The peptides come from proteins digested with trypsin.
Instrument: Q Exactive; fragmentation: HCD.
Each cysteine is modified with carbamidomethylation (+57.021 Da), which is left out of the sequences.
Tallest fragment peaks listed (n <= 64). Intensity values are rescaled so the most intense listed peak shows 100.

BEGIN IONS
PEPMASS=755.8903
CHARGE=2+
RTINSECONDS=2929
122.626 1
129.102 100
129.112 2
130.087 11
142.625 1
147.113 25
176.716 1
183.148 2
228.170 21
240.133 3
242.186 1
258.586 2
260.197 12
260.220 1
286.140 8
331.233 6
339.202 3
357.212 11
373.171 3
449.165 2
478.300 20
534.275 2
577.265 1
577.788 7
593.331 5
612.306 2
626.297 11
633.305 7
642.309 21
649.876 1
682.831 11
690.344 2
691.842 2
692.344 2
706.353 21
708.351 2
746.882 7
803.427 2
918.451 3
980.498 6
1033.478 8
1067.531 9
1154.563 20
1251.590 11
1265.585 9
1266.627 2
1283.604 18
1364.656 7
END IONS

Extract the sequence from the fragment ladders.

The precursor, m/z 755.8903 with charge state 2+, has neutral mass 1509.766 Da.

y ions in order from the C-terminus, measured from water plus a proton (19.018):
y1 147.113: +128.095 = K
y2 260.197: +113.084 = L/I
y3 331.233: +71.036 = A
y4 478.300: +147.067 = F
y5 593.331: +115.031 = D
y6 708.351: +115.020 = D
y(n) 980.498: +272.147 = an open gap
y(n) 1067.531: +87.033 = S
y(n) 1154.563: +87.032 = S
y(n) 1283.604: +129.041 = E
Final y -> MH+: 227.17 = maybe K + V; order not shown

b ions, from the N-terminus, starting at a proton (1.007):
b2 228.170: +227.163 = maybe K + V; order not shown
b3 357.212: +129.042 = E
b(n) 803.427: +446.215 = an open gap
b(n) 918.451: +115.024 = D
b(n) 1033.478: +115.027 = D
b(n) 1251.590: +218.112 = maybe A + F; order not shown
b(n) 1364.656: +113.066 = L/I
From the final b ion to the whole peptide (MH+ minus water): 128.11 = K

That gives (227.163 Da)ESS(272.147 Da)DDFALK; these steps do not settle the rest. L is written for L/I.

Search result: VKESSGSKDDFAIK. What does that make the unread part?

227.163: VK, 227.163 by calculation
272.147: GSK, 272.148 by calculation
Its calculated mass is 1509.767 Da, and the precursor gives 1509.766.

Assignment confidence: 99%
Fragment assignments: 129.102 y1-H2O, 130.087 y1-NH3, 147.113 y1, 228.170 b2, 242.186 y2-H2O, 260.197 y2, 331.233 y3, 339.202 b3-H2O, 357.212 b3, 449.165 int. DDFA, 478.300 y4, 534.275 y10++, 577.788 y11++, 593.331 y5, 626.297 b12++, 633.305 y12-H2O++, 642.309 y12++, 682.831 b13++, 690.344 y6-H2O, 706.353 y13++, 708.351 y6, 746.882 parent-H2O++, 803.427 b8, 918.451 b9, 980.498 y9, 1033.478 b10, 1067.531 y10, 1154.563 y11, 1251.590 b12, 1265.585 y12-H2O, 1283.604 y12, 1364.656 b13